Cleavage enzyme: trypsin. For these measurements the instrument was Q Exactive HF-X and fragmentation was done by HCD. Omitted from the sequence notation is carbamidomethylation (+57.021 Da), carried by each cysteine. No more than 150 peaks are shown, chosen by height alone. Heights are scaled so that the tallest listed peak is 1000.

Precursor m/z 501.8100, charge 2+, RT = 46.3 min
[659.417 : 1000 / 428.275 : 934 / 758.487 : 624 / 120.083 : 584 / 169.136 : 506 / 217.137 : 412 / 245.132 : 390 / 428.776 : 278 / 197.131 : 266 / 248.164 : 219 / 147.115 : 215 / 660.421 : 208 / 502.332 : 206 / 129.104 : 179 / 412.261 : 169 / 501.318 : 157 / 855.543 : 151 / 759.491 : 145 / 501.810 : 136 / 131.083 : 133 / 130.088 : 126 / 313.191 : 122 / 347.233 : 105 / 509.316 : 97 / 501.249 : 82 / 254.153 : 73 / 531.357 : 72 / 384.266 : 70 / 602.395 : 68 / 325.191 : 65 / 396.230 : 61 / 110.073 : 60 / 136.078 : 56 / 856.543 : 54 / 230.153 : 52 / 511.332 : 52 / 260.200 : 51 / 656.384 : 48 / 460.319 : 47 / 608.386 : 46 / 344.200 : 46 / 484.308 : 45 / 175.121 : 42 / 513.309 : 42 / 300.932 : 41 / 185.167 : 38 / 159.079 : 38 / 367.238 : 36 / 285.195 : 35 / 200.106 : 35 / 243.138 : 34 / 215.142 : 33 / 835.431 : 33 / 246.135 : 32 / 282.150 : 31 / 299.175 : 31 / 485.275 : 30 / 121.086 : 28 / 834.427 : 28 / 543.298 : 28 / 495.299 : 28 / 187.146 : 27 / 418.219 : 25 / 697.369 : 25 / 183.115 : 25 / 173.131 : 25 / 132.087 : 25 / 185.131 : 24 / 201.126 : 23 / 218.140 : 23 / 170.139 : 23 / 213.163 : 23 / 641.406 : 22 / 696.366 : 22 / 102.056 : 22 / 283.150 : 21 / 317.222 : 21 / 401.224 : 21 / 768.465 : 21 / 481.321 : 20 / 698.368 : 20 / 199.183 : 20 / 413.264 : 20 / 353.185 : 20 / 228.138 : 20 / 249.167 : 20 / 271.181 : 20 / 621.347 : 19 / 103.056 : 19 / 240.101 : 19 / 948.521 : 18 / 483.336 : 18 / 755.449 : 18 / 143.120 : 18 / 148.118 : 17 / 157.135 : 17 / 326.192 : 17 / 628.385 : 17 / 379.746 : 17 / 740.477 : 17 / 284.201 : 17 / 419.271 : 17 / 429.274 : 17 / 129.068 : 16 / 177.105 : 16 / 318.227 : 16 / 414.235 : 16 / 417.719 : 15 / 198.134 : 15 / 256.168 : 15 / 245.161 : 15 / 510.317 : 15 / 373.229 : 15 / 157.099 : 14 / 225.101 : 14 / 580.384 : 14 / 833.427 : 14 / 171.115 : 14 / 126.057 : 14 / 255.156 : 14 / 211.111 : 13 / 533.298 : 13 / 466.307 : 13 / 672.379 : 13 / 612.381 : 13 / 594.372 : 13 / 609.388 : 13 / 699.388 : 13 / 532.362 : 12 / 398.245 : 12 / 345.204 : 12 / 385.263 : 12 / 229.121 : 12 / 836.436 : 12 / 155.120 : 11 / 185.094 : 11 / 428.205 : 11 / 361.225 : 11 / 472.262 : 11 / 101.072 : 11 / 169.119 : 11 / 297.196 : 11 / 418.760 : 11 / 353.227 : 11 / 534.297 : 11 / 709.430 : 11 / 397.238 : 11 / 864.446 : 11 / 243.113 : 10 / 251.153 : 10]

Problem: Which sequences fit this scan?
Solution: {"FPVGAALVTK": 0.99}

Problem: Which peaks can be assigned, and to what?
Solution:
mz,ion
101.072,int. GA-CO
120.083,immonium F
121.086,immonium F M+1
129.068,int. GA
129.104,y1-H2O
130.088,y1-NH3
147.115,y1
148.118,y1 M+1
157.099,int. VG
157.135,int. AL-CO
169.136,int. PV-CO
170.139,int. PV-CO M+1
173.131,int. VT-CO
183.115,int. VT-H2O
185.131,int. AL
185.167,int. LV-CO
197.131,int. PV
198.134,int. PV M+1
200.106,int. GAA
201.126,int. VT
213.163,int. LV
217.137,a2
218.140,a2 M+1
228.138,int. VGA
230.153,y2-H2O
245.132,b2
246.135,b2 M+1
248.164,y2
249.167,y2 M+1
254.153,int. PVG
255.156,int. PVG M+1
256.168,int. AAL
284.201,int. ALV
299.175,int. VGAA
313.191,int. GAAL
325.191,int. PVGA
326.192,int. PVGA M+1
344.200,b3
345.204,b3 M+1
347.233,y3
373.229,a4
379.746,y8²⁺
396.230,int. PVGAA
397.238,int. PVGAA M+1
401.224,b4
419.271,y9-H2O²⁺
428.275,y9²⁺
428.776,y9²⁺ M+1
429.274,y9²⁺ M+2
460.319,y4
472.262,b5
501.810,p²⁺
509.316,int. PVGAAL
510.317,int. PVGAAL M+1
531.357,y5
532.362,y5 M+1
543.298,b6
602.395,y6
641.406,y7-H2O
656.384,b7
659.417,y7
660.421,y7 M+1
740.477,y8-H2O
755.449,b8
758.487,y8
759.491,y8 M+1
855.543,y9
856.543,y9 M+1

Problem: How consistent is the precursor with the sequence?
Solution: The mass error is +14.4 ppm, as the calculated m/z is 501.8028.

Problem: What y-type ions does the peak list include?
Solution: y1, y2, y3, y4, y5, y6, y7, y8 and y9.